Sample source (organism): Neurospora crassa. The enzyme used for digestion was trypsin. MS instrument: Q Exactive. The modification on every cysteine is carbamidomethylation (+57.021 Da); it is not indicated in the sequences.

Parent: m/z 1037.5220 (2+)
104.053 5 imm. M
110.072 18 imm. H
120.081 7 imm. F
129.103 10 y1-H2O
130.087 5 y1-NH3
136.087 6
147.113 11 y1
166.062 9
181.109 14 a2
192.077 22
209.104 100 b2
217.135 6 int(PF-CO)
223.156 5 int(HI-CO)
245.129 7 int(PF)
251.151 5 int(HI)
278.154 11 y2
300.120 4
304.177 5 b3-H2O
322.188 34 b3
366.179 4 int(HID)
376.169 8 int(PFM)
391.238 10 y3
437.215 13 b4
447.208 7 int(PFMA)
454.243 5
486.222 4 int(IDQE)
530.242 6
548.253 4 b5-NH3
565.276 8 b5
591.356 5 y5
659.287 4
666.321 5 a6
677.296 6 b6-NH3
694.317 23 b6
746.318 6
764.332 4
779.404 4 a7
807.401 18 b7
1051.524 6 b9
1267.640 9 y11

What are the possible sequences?
AHIDQELPFMATESILMK [secure]

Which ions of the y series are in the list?
y1, y2, y3, y5 and y11.

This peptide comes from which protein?
Adenylosuccinate lyase (ad-4, Q7SBI4), residues 367 to 384.

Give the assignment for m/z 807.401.
Ion b7 is the peak at m/z 807.401: the first 7 residues (AHIDQEL), charge 1+.